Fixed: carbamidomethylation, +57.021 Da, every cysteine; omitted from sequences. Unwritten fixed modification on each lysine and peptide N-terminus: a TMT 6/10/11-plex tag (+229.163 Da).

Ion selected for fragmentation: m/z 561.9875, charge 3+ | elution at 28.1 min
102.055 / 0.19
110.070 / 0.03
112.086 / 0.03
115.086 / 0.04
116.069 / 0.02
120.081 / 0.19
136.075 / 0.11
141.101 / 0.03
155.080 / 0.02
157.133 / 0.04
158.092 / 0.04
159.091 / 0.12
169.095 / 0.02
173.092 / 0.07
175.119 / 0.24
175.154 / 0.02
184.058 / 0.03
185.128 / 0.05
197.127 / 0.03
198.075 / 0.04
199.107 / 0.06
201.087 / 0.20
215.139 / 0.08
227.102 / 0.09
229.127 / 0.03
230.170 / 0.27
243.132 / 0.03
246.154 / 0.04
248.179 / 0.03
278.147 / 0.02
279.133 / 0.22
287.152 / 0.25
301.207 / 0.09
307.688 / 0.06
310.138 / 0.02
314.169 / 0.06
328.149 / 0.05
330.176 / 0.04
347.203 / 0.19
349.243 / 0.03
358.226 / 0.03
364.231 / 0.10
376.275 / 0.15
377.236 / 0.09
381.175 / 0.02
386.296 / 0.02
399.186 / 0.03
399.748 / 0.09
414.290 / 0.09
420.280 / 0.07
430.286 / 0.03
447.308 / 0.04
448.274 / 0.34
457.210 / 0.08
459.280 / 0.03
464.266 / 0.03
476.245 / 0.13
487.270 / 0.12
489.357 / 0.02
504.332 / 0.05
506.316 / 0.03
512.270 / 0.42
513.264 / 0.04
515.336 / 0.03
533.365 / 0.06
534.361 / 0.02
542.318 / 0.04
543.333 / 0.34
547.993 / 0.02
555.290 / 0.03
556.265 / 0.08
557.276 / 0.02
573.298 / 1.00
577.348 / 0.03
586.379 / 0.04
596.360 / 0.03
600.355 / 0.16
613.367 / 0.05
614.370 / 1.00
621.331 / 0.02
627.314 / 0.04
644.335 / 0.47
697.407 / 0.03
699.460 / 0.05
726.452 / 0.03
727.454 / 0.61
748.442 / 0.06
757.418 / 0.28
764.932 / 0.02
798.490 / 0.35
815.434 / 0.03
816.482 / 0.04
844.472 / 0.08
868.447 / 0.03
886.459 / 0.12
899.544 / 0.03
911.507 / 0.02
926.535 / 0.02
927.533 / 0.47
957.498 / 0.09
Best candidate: AIEALAELAPETAR, firm
Chemical formula: C71[13C]4H127N18[15N]O24
Bonds covered: 13 of 13
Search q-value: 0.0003
Protein match: P-type Zn(2+) transporter (D0Y83_08865, A0A5P6NBH1)
Position in protein: 287-300
Stretches of unproven order: none
Annotated peaks:
614.370,b4
573.298,y5
727.454,b5
927.533,b7
644.335,y6
798.490,b6
543.333,b3
757.418,y7
230.170,whole tag
287.152,y5(2+)
175.119,y1
201.087,int EA
102.055,immonium E
347.203,y3
476.245,y4
886.459,y8
957.498,y9
414.290,b2
301.207,b1
227.102,int PE
215.139,int IE-28
173.092,int TA
199.107,int PE-28
314.169,int IEA
328.149,int PET
185.128,int AL
699.460,a5
330.176,y3-17
158.092,y1-17
157.133,int AL-28
627.314,y6-17
586.379,a4
246.154,y2
243.132,int IE
868.447,y8-18
399.186,int APET
141.101,int AP-28
555.290,y5-18
112.086,immonium R-17
515.336,a3
596.360,b4-18
229.127,y2-17
155.080,int TA-18
386.296,a2
278.147,y5-18(2+)
310.138,int PET-18
169.095,int AP

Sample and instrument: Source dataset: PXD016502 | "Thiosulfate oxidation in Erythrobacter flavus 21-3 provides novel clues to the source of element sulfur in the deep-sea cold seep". This sample is of Qipengyuania flava origin. Sample details: strain: 21-3; genome: CP032228; material: cells; genotype: wild type; medium: 2216E marine broth in artificial seawater. Proteins were proteolysed with trypsin. Instrument = Q Exactive Plus; fragmentation = HCD.